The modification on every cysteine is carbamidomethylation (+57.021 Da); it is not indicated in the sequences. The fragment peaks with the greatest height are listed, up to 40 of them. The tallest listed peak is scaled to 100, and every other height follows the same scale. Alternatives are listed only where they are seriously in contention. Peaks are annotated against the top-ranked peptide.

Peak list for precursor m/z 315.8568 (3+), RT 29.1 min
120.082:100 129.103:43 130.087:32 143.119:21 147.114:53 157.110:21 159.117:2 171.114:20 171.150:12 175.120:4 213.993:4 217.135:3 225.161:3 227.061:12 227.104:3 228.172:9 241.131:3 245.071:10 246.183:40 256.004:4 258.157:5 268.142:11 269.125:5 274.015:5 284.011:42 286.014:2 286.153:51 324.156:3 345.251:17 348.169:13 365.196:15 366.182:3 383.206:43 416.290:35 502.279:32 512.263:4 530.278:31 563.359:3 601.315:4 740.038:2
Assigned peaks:
immonium F	120.082
y1-H2O	129.103
y1-NH3	130.087
AV-CO internal	143.119
y1	147.114
AV internal	171.114
EP internal	227.104
y2-H2O	228.172
y2	246.183
a2	258.157
b2-H2O	268.142
b2-NH3	269.125
b2	286.153
y3	345.251
b3-H2O	365.196
b3-NH3	366.182
b3	383.206
y4	416.290
a4	502.279
b4-H2O	512.263
b4	530.278
y5	563.359
b5	601.315
Possible sequences:
1) REPFAVVK - confident
Elemental formula: C44H72N12O11
Explained intensity: 80%
Protein: Activating molecule in BECN1-regulated autophagy protein 1 (AMBRA1, Q9C0C7)
Protein positions: 168-175
Order taken from the database: R1-E2

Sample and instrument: Taxon: Homo sapiens. Proteins were digested with trypsin. The spectra were recorded with HCD fragmentation.